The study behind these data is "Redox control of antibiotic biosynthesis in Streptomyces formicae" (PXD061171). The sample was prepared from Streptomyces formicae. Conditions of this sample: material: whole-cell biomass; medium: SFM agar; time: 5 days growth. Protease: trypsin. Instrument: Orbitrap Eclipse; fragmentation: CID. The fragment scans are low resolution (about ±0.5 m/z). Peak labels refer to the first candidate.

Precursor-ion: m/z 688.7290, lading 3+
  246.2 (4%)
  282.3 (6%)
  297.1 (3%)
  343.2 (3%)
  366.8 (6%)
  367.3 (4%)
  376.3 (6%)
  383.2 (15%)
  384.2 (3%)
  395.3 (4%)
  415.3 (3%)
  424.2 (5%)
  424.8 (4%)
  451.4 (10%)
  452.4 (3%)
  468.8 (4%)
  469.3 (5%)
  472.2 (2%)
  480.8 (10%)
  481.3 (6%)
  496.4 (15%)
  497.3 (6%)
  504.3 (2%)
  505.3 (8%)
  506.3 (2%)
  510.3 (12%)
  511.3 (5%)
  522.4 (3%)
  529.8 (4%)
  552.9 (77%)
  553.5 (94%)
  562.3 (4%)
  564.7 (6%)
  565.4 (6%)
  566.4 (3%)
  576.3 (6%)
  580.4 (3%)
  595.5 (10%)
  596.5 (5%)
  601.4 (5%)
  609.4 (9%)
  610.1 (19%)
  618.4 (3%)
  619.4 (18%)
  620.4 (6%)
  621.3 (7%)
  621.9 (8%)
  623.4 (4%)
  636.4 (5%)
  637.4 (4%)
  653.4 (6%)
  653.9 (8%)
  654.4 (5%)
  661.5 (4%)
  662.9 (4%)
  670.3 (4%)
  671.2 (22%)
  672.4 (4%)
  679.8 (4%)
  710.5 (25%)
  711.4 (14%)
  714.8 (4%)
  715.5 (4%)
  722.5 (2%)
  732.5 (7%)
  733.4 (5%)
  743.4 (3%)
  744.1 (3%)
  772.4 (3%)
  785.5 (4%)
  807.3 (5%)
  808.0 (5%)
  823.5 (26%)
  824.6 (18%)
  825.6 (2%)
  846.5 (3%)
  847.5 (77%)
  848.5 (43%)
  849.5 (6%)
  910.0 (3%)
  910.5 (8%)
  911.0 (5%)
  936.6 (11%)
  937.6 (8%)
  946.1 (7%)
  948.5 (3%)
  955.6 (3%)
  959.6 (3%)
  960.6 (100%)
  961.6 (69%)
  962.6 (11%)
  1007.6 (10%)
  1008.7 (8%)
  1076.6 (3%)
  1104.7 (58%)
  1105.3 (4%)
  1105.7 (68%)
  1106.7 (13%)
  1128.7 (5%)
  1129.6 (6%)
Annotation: y(2) = 246.2, y(3) = 383.2, y(4) = 496.4, y(5) = 595.5, y(6) = 710.5, y(7) = 823.5, y(8) = 936.6, y(9) = 1007.6, y(9) 2+ = 504.3, y(10) = 1104.7, y(10) 2+ = 552.9, y(11) 2+ = 609.4, b(1) = 376.3, b(2) = 505.3, b(3) = 562.3, b(4) = 619.4, b(5) = 732.5, b(6) = 847.5, b(7) = 960.6, b(7) 2+ = 480.8, b(9) = 1128.7, b(10) 2+ = 621.9, b(15) 2+ = 910.0, y(3) M+1 = 384.2, y(4) M+1 = 497.3, b(2) M+1 = 506.3, b(4) M+1 = 620.4, y(6) M+1 = 711.4, b(6) M+1 = 848.5, y(8) M+1 = 937.6, b(7) M+1 = 961.6, y(9) M+1 = 1008.7
Peptide: [+304.2071]-AEGGLDIPALLDVLHAR
Probability: 99%
Modifications: a TMTpro tag on the N-terminus
Elemental formula: C86[13C]7H155N23[15N]2O27
Backbone bonds with an ion: 15 of 16
Protein match: Riboflavin biosynthesis protein RibD (KY5_1194c, A0A291Q3M6)
Residues: 272-288